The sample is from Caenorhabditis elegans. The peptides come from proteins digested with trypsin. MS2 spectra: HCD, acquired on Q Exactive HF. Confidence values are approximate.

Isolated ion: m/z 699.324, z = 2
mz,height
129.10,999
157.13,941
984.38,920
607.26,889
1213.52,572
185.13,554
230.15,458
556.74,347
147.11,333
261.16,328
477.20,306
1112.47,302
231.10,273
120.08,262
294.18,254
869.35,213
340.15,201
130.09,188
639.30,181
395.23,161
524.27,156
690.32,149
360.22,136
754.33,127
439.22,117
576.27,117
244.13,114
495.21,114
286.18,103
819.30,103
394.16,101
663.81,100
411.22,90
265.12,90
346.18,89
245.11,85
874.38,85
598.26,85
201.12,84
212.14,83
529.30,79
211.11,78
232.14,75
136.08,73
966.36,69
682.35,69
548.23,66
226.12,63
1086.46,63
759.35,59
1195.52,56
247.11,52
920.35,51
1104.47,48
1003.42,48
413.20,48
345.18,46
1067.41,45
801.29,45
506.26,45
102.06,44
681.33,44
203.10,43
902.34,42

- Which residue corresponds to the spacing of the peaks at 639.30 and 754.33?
  They sit 115.03 apart, and that matches aspartate (D) (residue mass 115.03).

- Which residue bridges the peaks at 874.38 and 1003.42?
  With a residue mass of 129.04, glutamate (E) matches the gap of 129.04.

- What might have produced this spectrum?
  AITKDDDDETFK (very high)

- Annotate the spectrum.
  102.06 immonium E, 120.08 immonium F, 129.10 y1-H2O, 130.09 y1-NH3, 147.11 y1, 157.13 a2, 185.13 b2, 203.10 int. ET-CO, 212.14 int. TK-H2O, 230.15 int. TK, 231.10 int. ET, 244.13 int. KD, 286.18 b3, 294.18 y2, 345.18 int. TKD, 395.23 y3, 506.26 y4-H2O, 524.27 y4, 529.30 b5, 548.23 y9-NH3++, 556.74 y9++, 598.26 y10-H2O++, 607.26 y10++, 639.30 y5, 663.81 y11++, 690.32 parent-H2O++, 754.33 y6, 759.35 b7, 869.35 y7, 874.38 b8, 966.36 y8-H2O, 984.38 y8, 1003.42 b9, 1086.46 b10-H2O, 1104.47 b10, 1112.47 y9, 1195.52 y10-H2O, 1213.52 y10

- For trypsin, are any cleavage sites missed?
  1 altogether: after K4.

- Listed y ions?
  y1, y2, y3, y4, y5, y6, y7, y8, y9, y10 and y11.

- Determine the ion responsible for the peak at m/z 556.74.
  m/z 556.74 is assigned as y9++, that is, the last 9 residues (KDDDDETFK), charge 2+.

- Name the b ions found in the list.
  b2, b3, b5, b7, b8, b9 and b10.